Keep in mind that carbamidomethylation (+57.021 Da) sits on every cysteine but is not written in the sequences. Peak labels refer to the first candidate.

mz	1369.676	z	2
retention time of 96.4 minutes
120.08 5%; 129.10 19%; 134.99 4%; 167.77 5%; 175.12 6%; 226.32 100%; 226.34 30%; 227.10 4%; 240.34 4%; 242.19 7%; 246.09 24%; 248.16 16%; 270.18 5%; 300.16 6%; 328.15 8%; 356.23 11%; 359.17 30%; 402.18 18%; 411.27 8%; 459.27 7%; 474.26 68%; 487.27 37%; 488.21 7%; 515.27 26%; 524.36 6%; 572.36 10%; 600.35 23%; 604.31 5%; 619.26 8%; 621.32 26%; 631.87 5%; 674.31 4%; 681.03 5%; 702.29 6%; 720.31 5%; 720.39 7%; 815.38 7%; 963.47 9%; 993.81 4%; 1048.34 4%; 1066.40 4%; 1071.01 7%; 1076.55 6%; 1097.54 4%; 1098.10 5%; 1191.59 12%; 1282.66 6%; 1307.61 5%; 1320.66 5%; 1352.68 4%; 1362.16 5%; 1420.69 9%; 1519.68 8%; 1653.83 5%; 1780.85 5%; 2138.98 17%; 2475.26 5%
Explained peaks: y2 +TK at 248.16, y4 +PE at 474.26, y5 +F at 621.32, y6 +V at 720.39, y8 +NE at 963.47, y9 +L at 1076.55, y10 +D at 1191.59, y18 at 2138.98, b2 +IK at 242.19, b3 +N at 356.23, b4 +M at 487.27, b5 +I at 600.35, y1-H2O at 129.10, a4 at 459.27, a5 at 572.36, int. PET at 328.15, int. NMI at 359.17, int. PFDQ at 488.21, int. PFDQM at 619.26, imm F at 120.08
ID: IKNMIPFDQMTIDDLNEVFPETK
P(correct): 0.99
Elemental formula: C122H192N28O39S2
Matched intensity: 47%
Cleavages seen: 11 of 22
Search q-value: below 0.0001
Observed mass: 2737.337 Da
Order not fixed by the main ion series: I1-K2, P6-D13, N16-E17, P20-E21, T22-K23

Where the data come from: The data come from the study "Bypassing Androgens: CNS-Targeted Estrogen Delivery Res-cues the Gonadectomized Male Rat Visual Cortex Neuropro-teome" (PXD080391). The sample under study is from Rattus norvegicus. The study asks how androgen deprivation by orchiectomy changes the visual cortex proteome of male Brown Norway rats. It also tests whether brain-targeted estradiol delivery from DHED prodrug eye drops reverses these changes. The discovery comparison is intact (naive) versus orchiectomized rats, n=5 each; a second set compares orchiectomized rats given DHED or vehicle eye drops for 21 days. Digestion was done with trypsin. The experiment used Orbitrap Exploris 480 as its mass spectrometer.